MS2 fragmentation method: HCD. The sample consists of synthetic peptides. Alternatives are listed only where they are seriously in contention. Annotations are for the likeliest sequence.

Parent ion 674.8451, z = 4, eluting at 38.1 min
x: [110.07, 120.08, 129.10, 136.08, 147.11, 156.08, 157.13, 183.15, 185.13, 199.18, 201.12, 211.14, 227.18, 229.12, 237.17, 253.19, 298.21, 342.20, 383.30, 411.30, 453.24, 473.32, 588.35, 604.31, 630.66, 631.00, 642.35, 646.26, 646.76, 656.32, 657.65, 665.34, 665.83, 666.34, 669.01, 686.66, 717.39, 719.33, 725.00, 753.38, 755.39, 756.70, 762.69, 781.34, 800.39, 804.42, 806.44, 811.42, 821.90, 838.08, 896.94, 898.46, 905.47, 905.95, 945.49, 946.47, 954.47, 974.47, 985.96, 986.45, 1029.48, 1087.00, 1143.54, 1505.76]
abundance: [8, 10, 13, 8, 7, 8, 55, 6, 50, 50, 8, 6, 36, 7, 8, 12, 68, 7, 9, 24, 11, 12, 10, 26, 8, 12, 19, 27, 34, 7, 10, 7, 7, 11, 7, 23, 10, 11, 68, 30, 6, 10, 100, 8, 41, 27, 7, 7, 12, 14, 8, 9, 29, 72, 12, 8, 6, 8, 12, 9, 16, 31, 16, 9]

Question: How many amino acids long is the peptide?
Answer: Peptide length = 25 residues.

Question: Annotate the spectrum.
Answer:
m/z 147.11: y1
m/z 473.32: y4
m/z 588.35: y5
m/z 717.39: y6
m/z 804.42: y7
m/z 905.47: y8
m/z 453.24: y8^2
m/z 1505.76: y14
m/z 753.38: y14^2
m/z 821.90: y15^2
m/z 905.95: y17^2
m/z 985.96: y18^2
m/z 657.65: y18^3
m/z 1029.48: y19^2
m/z 686.66: y19^3
m/z 1087.00: y20^2
m/z 725.00: y20^3
m/z 1143.54: y21^2
m/z 762.69: y21^3
m/z 800.39: y22^3
m/z 838.08: y23^3
m/z 185.13: b2
m/z 298.21: b3
m/z 411.30: b4
m/z 129.10: y1-18
m/z 896.94: y17-18^2
m/z 157.13: a2
m/z 383.30: a4
m/z 199.18: internal LL-28
m/z 201.12: internal SL
m/z 227.18: internal LL
m/z 229.12: internal LD
m/z 342.20: internal LLD
m/z 110.07: Imm-H

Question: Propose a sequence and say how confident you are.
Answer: ALLLLDSC[+57.0215]PAHPSSESLTSEDGRIK
Match confidence: confident

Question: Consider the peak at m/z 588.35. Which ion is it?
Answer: The ion y5 accounts for m/z 588.35: the last 5 residues (DGRIK), charge 1+.

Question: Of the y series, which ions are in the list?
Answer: y1, y4, y5, y6, y7, y8, y14, y15, y17, y18, y19, y20, y21, y22 and y23.

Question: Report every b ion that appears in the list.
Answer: b2, b3 and b4.

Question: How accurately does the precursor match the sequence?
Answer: Calculated m/z: 674.8445; error: +1.0 ppm.